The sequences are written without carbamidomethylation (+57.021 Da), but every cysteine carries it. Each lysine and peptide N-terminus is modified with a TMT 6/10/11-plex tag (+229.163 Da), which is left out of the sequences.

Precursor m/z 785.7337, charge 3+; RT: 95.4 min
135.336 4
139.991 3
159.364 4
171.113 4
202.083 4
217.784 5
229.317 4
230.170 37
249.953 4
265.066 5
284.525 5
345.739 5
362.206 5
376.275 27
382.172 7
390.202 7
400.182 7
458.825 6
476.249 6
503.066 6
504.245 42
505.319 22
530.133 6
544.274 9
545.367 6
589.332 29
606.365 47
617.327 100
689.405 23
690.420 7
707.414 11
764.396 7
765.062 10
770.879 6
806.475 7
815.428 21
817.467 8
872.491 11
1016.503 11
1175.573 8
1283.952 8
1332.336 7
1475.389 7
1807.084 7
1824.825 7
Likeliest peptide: CNIPTSNASNNM(+15.99)VTTEK - strong
Modified residues: oxidation on M12
Molecular formula: C90[13C]8H165N25[15N]2O35S2
Monoisotopic mass: 2354.1612 Da
Precursor error: +7.7 ppm
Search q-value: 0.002
Peptide ends: one end was not made by the enzyme
Peak identities: {"b3": 617.33, "y3": 606.37, "b2": 504.25, "cleaved tag": 230.17, "a3": 589.33, "y1": 376.28, "y4-H2O": 689.41, "y2": 505.32, "b5": 815.43, "b7": 1016.50, "y4": 707.41, "precursor-CH4SO 3+": 764.40, "y5": 806.48, "b1": 390.20, "internal PTSN": 400.18, "a2": 476.25, "y12 2+": 770.88, "a1": 362.21, "internal SN": 202.08}

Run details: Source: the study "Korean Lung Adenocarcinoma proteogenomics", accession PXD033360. The sample was obtained from Homo sapiens. Recorded for this sample: material: lung tissue; clinical group: never-smoker lung adenocarcinoma without EGFR or ALK alteration; extract: tryptic peptides, high-pH reversed-phase fraction, global proteome; fraction: 14. Digestion was done with trypsin. Tandem mass spectra were obtained on Q Exactive by means of HCD fragmentation.